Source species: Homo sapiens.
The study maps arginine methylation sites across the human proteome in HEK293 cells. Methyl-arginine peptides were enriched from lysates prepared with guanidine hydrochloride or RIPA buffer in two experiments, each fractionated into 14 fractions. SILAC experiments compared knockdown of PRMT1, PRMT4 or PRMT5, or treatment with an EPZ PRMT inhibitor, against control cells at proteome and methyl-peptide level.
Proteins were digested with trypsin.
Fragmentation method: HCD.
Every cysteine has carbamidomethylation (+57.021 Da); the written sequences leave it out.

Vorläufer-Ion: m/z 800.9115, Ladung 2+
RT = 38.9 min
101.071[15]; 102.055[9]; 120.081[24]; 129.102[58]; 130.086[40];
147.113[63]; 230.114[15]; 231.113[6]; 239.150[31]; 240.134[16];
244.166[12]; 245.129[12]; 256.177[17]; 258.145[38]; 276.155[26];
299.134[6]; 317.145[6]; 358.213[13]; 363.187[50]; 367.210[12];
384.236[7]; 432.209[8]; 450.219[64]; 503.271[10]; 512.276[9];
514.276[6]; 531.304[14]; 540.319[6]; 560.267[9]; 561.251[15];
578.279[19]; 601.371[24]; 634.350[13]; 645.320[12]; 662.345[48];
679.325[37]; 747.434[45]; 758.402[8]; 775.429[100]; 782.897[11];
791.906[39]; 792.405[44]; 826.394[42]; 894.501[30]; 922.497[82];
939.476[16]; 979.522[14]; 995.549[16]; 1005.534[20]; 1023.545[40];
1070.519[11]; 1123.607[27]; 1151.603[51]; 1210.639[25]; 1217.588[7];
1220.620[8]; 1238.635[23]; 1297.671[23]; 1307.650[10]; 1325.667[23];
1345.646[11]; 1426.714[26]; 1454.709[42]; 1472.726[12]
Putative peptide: VRQFMIFTQSSEK
How sure: confident
Other candidates: none
PTMs: none | Chemical formula: C71H113N19O21S | Share of listed intensity explained: 92% | Backbone bonds with an ion: 11 of 12 | Protein match: DCN1-like protein 1 (DCUN1D1, Q96GG9) | Position in protein: 12-24 | Protein's organism: Homo sapiens
Fragment ions: {"775.429": "b6", "922.497": "b7", "450.219": "y4", "147.113": "y1", "129.102": "y1-H2O", "1151.603": "b9", "363.187": "y3", "662.345": "b5", "747.434": "a6", "792.405": "precursor-NH3 2+", "826.394": "y7", "1454.709": "b12", "130.086": "y1-NH3", "1023.545": "b8", "791.906": "precursor-H2O 2+", "258.145": "y2-H2O", "679.325": "y6", "239.150": "b2-NH3", "894.501": "a7", "1123.607": "a9", "1426.714": "a12", "276.155": "y2", "1210.639": "a10", "120.081": "imm(F)", "1238.635": "b10", "1325.667": "b11", "1297.671": "a11", "1005.534": "b8-H2O", "578.279": "y5", "256.177": "b2", "939.476": "y8", "995.549": "a8", "230.114": "internal TQ", "561.251": "y5-NH3", "101.071": "imm(Q)", "531.304": "b4", "634.350": "a5", "367.210": "b3-NH3", "645.320": "b5-NH3", "1345.646": "y11", "1070.519": "y9", "1307.650": "b11-H2O", "503.271": "b8-H2O 2+", "560.267": "y5-H2O", "512.276": "b8 2+", "102.055": "imm(E)", "758.402": "b6-NH3", "1220.620": "b10-H2O", "432.209": "y4-H2O", "1217.588": "y10", "384.236": "b3", "514.276": "b4-NH3", "299.134": "internal TQS-H2O", "317.145": "internal TQS"}